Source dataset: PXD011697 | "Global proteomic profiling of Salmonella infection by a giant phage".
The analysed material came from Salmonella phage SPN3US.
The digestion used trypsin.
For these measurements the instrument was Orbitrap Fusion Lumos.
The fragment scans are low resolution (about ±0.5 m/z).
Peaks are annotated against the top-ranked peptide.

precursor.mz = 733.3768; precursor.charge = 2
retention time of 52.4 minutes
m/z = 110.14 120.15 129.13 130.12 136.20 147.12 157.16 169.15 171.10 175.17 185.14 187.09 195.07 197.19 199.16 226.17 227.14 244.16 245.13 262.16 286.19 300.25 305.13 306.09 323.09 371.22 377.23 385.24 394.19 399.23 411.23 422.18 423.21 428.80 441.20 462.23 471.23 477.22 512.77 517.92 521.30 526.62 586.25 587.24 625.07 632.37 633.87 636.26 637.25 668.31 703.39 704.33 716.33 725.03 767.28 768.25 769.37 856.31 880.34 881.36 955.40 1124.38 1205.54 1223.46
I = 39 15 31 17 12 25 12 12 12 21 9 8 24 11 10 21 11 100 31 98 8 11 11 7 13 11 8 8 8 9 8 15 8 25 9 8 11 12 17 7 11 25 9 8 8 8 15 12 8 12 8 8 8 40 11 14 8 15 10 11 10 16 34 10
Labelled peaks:
129.13	y(1)-H2O
147.12	y(1)
195.07	b(2)
226.17	y(2)-H2O
244.16	y(2)
305.13	b(3)-H2O
323.09	b(3)
394.19	a(4)
422.18	b(4)
471.23	y(5)
517.92	b(10)-H2O(2+)
521.30	b(5)
586.25	y(6)
636.26	b(6)
767.28	b(7)
880.34	b(8)
1205.54	b(12)-NH3
First choice: HGQVVDMLN[+0.9840]GAVPK - 95%
Elemental formula: C63H104N18O20S
Calculated monoisotopic mass: 1464.7395 Da
Matched intensity: 34%
Precursor neutral mass: 1464.739 Da
Order taken from the database: H1-G2, G10-V12